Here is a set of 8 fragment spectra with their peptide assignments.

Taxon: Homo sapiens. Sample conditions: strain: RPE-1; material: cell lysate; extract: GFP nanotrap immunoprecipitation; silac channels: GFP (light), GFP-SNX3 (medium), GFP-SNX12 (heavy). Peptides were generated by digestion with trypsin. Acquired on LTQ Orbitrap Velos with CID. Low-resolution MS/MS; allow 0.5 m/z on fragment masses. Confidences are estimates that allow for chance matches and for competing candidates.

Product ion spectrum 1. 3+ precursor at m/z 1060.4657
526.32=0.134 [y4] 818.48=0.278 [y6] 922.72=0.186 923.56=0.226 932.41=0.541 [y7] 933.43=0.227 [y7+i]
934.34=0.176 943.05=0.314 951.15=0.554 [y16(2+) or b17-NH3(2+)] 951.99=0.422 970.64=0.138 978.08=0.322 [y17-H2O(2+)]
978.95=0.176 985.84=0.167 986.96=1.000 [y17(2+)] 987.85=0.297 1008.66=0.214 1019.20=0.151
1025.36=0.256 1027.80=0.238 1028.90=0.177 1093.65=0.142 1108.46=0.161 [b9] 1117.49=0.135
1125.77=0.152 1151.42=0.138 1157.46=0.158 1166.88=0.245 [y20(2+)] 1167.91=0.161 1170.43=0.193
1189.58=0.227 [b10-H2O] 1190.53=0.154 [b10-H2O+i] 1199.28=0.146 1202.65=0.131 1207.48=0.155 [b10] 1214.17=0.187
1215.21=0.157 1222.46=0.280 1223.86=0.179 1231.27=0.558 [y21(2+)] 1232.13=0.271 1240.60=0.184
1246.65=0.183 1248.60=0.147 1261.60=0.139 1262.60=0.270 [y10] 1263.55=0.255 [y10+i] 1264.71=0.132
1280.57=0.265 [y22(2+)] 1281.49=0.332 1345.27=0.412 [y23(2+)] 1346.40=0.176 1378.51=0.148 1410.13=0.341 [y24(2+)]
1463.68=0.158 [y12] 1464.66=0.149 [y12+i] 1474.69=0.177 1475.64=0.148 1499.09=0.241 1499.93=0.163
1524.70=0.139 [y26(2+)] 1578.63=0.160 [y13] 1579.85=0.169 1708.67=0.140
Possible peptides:
  MTEEEVEM[+15.9949]LVAGHEDSNGC[+57.0215]INYEELVR[+10.0083] (prob. 99%)

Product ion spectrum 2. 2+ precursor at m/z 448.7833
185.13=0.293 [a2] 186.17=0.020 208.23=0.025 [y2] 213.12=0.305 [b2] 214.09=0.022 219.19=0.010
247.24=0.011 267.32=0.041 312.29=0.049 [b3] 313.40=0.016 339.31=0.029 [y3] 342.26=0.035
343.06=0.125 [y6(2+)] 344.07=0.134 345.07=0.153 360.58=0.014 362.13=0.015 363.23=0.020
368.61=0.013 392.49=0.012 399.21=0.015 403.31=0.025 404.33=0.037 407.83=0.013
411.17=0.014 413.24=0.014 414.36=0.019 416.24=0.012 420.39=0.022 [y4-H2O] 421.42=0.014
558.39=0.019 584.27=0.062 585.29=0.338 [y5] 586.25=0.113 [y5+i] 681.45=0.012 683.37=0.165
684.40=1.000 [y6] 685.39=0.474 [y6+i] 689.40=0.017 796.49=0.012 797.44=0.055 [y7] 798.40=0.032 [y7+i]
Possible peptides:
  VLVFVMGK[+4.0251] (prob. 99%)

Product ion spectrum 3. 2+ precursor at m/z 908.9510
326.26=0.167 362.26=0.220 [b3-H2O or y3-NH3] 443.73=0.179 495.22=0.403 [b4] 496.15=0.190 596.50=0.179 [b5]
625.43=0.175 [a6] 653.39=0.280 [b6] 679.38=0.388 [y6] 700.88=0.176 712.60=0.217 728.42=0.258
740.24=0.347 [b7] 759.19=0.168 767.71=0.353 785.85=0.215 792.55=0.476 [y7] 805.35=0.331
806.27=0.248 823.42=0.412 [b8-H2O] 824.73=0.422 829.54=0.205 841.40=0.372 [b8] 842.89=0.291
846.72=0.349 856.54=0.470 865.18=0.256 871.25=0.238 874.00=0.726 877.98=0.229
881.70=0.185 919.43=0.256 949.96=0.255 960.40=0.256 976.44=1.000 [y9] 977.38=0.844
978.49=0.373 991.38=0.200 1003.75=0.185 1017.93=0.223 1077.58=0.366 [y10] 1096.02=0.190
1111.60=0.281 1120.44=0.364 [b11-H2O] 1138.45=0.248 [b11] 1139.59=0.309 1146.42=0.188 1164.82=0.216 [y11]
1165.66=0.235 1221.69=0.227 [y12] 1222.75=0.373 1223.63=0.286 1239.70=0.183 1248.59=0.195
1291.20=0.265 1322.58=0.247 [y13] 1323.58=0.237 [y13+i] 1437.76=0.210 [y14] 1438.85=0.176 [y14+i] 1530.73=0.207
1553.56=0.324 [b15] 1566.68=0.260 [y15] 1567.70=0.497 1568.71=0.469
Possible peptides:
  HIEDTGSTPSIGENDLK[+4.0251] (prob. 99%)

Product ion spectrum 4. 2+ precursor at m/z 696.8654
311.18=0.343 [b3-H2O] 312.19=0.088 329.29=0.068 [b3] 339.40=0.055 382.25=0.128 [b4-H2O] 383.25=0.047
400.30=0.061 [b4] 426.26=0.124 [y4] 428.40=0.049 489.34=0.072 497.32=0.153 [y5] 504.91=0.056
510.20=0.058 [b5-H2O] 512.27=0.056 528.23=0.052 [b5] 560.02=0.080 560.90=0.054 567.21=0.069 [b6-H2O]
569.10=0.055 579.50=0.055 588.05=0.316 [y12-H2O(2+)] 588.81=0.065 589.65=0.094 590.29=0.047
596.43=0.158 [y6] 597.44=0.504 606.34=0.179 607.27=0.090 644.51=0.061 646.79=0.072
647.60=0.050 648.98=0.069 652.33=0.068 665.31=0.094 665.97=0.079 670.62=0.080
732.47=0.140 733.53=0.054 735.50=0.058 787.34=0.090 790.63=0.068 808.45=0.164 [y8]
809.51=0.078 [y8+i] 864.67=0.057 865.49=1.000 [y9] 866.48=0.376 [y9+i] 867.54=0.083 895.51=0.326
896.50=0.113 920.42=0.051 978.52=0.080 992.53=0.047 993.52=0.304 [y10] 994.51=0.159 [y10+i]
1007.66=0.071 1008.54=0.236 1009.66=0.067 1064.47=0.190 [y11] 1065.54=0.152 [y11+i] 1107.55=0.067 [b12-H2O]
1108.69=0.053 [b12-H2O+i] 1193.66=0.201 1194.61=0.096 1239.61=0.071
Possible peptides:
  EAQAQGDPVASAIK[+8.0142] (prob. 99%)

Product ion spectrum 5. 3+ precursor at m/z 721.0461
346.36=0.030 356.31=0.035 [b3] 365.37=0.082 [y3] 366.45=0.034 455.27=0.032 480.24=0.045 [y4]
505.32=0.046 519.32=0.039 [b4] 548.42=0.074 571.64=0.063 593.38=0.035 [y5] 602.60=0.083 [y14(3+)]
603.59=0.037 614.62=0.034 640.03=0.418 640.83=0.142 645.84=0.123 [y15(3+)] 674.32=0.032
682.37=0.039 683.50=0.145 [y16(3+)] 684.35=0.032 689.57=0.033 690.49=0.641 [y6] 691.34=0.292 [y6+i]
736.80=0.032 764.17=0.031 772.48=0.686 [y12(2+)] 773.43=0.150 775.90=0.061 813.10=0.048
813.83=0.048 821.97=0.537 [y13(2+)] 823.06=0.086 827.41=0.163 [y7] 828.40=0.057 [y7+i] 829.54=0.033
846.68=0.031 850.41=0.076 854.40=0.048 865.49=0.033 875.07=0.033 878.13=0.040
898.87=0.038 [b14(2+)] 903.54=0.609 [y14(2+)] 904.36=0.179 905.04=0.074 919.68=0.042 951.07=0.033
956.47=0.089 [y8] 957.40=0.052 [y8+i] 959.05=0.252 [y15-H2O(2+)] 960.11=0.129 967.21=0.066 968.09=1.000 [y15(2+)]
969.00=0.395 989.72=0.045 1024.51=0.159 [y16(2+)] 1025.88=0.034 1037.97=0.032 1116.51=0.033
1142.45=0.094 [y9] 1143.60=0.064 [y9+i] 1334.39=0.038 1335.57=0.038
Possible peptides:
  LLEYVYTHWEHPLDALR[+6.0201] (prob. 99%)

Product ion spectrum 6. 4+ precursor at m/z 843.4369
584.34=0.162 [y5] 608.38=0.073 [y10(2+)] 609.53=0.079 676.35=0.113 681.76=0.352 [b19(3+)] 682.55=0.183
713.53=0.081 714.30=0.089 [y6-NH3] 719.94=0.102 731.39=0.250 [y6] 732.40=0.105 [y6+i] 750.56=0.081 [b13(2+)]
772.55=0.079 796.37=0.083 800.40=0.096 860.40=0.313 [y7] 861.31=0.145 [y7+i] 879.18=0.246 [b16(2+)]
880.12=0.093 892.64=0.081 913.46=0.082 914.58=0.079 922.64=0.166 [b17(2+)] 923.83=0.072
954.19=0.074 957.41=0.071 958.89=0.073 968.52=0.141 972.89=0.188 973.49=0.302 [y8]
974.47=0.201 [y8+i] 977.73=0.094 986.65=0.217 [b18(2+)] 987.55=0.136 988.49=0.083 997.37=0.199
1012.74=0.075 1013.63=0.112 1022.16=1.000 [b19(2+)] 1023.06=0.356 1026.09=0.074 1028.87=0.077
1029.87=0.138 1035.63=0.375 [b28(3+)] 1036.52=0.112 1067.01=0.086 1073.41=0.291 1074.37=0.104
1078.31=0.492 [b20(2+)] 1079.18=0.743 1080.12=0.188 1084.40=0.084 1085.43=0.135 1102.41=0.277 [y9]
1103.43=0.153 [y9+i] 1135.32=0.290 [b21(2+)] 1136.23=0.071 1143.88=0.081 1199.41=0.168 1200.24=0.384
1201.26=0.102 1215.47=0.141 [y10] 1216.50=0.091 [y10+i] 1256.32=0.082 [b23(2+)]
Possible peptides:
  IVK[+8.0142]PNGEK[+8.0142]PDEFESGISQALLELEM[+15.9949]NSDLK[+8.0142] (prob. 90%)

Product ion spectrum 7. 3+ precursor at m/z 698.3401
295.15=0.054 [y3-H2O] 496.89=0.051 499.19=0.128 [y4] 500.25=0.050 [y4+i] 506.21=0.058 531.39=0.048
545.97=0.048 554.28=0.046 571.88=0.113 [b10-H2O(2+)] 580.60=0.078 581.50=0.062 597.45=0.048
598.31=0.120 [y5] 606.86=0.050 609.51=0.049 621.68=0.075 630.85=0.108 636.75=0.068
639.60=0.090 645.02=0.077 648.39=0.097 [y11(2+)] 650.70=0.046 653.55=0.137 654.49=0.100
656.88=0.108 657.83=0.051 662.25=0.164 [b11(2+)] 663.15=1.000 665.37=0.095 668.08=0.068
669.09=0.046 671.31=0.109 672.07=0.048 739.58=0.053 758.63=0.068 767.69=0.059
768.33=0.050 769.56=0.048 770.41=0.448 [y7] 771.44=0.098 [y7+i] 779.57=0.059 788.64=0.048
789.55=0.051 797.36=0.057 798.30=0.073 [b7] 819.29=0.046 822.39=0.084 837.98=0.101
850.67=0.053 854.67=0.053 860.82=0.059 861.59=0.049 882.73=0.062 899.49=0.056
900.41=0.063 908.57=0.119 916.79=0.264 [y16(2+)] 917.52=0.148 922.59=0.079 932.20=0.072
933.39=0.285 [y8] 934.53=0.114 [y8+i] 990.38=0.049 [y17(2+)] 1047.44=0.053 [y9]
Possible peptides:
  LFTAHNNM[+15.9949]TNYATVWASK[+8.0142] (prob. 90%)

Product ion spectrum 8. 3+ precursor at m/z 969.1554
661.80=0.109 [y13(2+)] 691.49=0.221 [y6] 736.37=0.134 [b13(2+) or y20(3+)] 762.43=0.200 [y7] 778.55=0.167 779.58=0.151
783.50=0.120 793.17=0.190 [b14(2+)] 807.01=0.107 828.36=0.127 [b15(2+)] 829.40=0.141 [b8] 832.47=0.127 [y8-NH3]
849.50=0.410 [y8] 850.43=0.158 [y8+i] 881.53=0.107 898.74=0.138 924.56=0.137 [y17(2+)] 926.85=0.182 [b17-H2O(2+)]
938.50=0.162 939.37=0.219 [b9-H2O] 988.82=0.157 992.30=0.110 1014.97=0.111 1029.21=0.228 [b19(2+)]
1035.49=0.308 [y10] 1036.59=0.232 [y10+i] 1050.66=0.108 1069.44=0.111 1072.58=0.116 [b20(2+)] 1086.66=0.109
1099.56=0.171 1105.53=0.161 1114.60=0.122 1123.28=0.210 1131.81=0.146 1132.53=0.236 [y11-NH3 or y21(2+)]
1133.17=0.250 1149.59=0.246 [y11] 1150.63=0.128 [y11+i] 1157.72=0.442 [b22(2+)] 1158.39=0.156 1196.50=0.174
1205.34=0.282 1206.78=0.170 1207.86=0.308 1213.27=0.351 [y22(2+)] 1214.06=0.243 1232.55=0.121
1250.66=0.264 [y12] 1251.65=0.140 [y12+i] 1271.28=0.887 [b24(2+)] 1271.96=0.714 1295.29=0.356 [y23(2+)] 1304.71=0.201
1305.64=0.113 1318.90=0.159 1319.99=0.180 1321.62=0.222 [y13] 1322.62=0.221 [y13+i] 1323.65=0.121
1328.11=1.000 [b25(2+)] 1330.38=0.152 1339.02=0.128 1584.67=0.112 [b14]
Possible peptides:
  TGASYYGEQTLHYIATNGESAVVQLPK[+8.0142] (prob. 99%)